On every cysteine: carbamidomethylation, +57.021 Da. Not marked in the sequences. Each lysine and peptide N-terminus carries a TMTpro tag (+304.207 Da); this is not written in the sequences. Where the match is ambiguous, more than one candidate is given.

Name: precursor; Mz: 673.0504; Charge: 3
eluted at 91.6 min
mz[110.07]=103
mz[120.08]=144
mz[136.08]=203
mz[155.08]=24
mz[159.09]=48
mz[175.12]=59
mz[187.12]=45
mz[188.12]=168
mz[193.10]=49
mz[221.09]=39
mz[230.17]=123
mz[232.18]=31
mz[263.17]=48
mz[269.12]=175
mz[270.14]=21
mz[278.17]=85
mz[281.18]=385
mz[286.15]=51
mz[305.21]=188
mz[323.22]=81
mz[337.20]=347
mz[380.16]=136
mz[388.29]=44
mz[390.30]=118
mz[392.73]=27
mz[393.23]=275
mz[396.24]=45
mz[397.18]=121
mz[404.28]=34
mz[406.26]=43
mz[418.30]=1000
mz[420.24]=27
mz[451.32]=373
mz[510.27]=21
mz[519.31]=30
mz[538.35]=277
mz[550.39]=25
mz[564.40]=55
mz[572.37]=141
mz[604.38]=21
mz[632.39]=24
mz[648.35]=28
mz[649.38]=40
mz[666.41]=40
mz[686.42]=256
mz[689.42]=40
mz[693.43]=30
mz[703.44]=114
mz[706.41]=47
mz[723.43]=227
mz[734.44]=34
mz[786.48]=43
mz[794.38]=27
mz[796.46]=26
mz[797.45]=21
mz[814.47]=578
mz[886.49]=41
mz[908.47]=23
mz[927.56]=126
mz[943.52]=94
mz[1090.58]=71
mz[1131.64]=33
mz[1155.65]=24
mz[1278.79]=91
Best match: LPGNQIFGYGQSK
P(correct): 99%
Mods: only the fixed ones | Chemical formula: C80[13C]14H147N19[15N]4O25 | Theoretical neutral mass: 2016.1290 Da | Precursor mass error: +0.2 ppm | Share of listed intensity explained: 62% | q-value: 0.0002 | Source protein: RNA binding motif protein 6 (Rbm6, S4R1W5) | Position in protein: 413-425 | Taxon: Mus musculus | Precursor neutral mass: 2016.129 Da | Order taken from the database: P2-G3
Matched peaks: 418.30 b(1), 814.47 b(5), 451.32 y(1), 538.35 y(2), 686.42 b(4), 723.43 y(4), 136.08 Y immonium, 305.21 intact tag, 269.12 internal-PGN, 120.08 F immonium, 572.37 b(3), 927.56 b(6), 397.18 internal-PGNQ, 390.30 a(1), 943.52 y(6), 1090.58 y(7), 193.10 internal-GY-CO, 706.41 y(4)-NH3, 786.48 a(5), 886.49 y(5), 666.41 y(3), 649.38 y(3)-NH3, 221.09 internal-GY, 1131.64 b(8), 796.46 b(5)-H2O, 155.08 internal-PG, 510.27 internal-PGNQI, 797.45 b(5)-NH3

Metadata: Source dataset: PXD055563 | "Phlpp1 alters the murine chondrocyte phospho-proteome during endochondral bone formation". Taxon: Mus musculus. Recorded for this sample: material: chondrocytes; extract: total protein (unenriched); fraction: 07. Digestion: trypsin. Measurements were performed with Orbitrap Fusion Lumos as the instrument.